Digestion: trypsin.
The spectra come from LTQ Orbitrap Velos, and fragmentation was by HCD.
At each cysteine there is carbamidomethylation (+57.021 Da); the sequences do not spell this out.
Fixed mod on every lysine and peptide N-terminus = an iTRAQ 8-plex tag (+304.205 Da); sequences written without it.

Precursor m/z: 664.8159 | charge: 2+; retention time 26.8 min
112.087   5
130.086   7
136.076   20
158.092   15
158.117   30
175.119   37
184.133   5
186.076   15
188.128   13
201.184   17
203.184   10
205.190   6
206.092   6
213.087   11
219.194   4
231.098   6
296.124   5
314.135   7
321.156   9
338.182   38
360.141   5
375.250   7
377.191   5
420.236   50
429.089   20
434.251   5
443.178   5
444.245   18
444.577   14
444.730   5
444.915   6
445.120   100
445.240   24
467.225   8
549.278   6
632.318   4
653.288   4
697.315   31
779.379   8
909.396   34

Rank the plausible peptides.
DPDTEEYR (99%)

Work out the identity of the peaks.
112.087 = R-NH3 immonium, 136.076 = Y immonium, 158.092 = y1-NH3, 175.119 = y1, 296.124 = PDT-H2O internal, 314.135 = PDT internal, 321.156 = y2-NH3, 338.182 = y2, 360.141 = TEE internal, 420.236 = b1, 443.178 = PDTE internal, 467.225 = y3, 632.318 = b3, 697.315 = y5, 909.396 = y7

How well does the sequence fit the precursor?
-2.0 ppm, based on a calculated m/z of 664.8172.

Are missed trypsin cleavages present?
No, none.